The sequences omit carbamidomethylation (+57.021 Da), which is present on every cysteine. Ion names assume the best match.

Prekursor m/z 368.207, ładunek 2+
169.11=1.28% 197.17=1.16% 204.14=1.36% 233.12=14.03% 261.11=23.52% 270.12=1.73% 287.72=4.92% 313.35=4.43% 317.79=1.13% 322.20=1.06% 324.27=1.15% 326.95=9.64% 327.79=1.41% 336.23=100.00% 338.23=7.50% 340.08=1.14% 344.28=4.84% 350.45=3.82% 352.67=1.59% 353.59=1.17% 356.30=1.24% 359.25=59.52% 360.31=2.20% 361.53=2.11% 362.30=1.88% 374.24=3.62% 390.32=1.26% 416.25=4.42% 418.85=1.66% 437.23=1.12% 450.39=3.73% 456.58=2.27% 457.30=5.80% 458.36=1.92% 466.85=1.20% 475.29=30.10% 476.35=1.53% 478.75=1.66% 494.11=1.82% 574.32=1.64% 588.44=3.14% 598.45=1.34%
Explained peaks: y4 = 374.24, y5 +T = 475.29, y6 +L = 588.44, b3-H2O = 344.28, a2 = 233.12, y3 or b2 = 261.11, precursor-H2O^2 = 359.25, y5 iso1 = 476.35
Putative IDs:
* M(+15.99)LTIGGK, 0.98
Chemical formula: C31H58N8O10S; Share of listed intensity explained: 44%; Cleavages seen: 3 of 6; Source protein: Thiazole synthase (thiG, O31618); Taxon: Bacillus subtilis; Order not fixed by the main ion series: I4-K7

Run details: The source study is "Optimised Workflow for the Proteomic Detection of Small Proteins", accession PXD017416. Species of origin: Bacillus subtilis subsp. subtilis str. 168. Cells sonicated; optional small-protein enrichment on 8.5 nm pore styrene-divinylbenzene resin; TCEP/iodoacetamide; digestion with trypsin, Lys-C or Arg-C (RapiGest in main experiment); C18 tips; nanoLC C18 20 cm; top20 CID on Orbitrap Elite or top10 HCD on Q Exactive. Digestion enzyme: trypsin. Fragmentation used: CID. Fragment masses are of low resolution, good to about 0.5 m/z.